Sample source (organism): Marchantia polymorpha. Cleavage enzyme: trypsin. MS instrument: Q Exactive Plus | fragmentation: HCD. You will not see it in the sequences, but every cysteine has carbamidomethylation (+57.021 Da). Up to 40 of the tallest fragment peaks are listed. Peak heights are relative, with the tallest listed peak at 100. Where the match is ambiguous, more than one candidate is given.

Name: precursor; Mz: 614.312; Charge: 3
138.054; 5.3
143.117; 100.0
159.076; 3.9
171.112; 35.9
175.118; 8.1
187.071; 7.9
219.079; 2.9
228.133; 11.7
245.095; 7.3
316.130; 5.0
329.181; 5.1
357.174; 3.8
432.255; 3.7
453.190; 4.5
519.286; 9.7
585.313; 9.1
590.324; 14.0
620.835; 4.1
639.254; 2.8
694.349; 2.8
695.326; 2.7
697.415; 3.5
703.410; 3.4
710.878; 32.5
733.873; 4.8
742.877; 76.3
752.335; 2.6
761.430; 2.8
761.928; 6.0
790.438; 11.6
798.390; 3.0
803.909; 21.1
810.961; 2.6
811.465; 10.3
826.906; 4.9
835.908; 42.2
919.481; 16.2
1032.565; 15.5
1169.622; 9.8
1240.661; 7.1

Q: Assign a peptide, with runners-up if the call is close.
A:
#1 AVGEPM[Oxidation]AHLESIASSAVR (99%)

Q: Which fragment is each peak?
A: 143.117: a2+, 159.076: internal-AS, 171.112: b2+, 175.118: y1+, 187.071: internal-GE, 219.079: internal-M[Oxidation]A, 228.133: b3+, 245.095: internal-PM[Oxidation], 316.130: internal-PM[Oxidation]A, 329.181: a4+, 357.174: b4+, 432.255: y4+, 453.190: internal-PM[Oxidation]AH, 519.286: y5+, 585.313: y11++, 590.324: y6+, 620.835: y12++, 694.349: y13++, 703.410: y7+, 710.878: y14-CH4SO++, 733.873: y14-H2O++, 742.877: y14++, 790.438: y8+, 798.390: y15-H2O++, 803.909: y16-CH4SO++, 826.906: y16-H2O++, 835.908: y16++, 919.481: y9+, 1032.565: y10+, 1169.622: y11+, 1240.661: y12+